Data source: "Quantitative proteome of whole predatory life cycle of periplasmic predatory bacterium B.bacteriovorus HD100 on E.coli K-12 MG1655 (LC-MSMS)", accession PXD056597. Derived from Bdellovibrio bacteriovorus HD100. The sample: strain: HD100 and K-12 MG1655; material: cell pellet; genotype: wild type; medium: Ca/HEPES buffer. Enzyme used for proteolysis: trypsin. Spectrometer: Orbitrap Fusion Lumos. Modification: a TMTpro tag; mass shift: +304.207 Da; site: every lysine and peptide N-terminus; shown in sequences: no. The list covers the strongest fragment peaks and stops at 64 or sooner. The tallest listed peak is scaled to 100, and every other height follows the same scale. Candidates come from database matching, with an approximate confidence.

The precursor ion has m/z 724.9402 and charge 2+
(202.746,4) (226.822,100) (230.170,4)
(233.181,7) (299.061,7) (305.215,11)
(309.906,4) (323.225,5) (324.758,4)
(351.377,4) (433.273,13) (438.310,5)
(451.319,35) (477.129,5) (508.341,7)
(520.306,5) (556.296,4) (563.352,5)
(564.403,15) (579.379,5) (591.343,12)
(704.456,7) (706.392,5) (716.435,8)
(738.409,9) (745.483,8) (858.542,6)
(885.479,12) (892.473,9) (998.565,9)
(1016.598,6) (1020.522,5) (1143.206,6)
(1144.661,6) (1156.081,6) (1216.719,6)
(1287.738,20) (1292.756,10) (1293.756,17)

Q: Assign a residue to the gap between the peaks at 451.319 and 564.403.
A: A difference of 113.084 is observed; it matches leucine or isoleucine (L/I), residue mass 113.084.

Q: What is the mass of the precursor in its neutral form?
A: Mass (neutral) 1447.866 Da, computed as (m/z − 1.00728) × 2.

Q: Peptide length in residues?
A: 7 residues.

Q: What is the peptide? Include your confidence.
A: QSAFFLK
Match probability: 99%

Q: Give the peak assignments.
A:
ion	m/z
tag ion	305.215
b1+	433.273
y1+	451.319
b2+	520.306
a3+	563.352
y2+	564.403
b3+	591.343
precursor-NH3++	716.435
b4+	738.409
y4+	858.542
b5+	885.479
b6+	998.565

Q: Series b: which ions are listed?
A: b1, b2, b3, b4, b5 and b6.